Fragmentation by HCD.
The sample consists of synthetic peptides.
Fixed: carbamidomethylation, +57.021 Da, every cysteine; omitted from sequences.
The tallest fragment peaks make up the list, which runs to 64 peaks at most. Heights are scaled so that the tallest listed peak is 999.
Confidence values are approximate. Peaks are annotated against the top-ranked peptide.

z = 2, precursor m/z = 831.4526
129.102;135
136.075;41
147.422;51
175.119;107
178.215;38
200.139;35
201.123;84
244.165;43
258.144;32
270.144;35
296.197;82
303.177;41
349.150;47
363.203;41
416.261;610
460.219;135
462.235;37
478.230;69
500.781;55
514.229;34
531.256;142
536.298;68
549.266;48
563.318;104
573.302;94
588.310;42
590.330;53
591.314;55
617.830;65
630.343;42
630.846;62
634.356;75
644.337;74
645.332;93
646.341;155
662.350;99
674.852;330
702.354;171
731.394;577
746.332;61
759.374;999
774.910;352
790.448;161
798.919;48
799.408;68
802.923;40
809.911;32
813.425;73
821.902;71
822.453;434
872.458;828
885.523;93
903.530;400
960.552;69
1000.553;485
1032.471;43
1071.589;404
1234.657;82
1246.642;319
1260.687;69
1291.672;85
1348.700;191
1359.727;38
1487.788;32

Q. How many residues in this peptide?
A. 18 residues long.

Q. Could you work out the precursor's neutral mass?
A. (m/z − 1.00728) × 2 = 1660.891 Da.

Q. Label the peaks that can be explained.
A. 136.075: Imm-Y; 175.119: y1; 200.139: internal-AK; 201.123: b2; 258.144: internal-SLG; 296.197: b3-H2O; 303.177: y3; 349.150: internal-GGYA; 363.203: internal-YAK; 416.261: y4; 500.781: y11²⁺; 536.298: y12²⁺; 563.318: a6; 573.302: b6-H2O; 588.310: y6; 591.314: b6; 617.830: y13²⁺; 634.356: a7; 644.337: b7-H2O; 645.332: y7; 646.341: y14²⁺; 662.350: b7; 674.852: y15²⁺; 702.354: y8; 731.394: y16²⁺; 759.374: y9; 774.910: y17²⁺; 790.448: b8; 822.453: p-H2O²⁺; 872.458: y10; 885.523: b9-H2O; 903.530: b9; 960.552: b10; 1000.553: y11; 1071.589: y12; 1234.657: y13; 1246.642: b14; 1291.672: y14; 1348.700: y15; 1359.727: b15; 1487.788: b17

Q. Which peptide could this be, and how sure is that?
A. LSLGGYAKLGGGGDLGAR
P(correct): 99%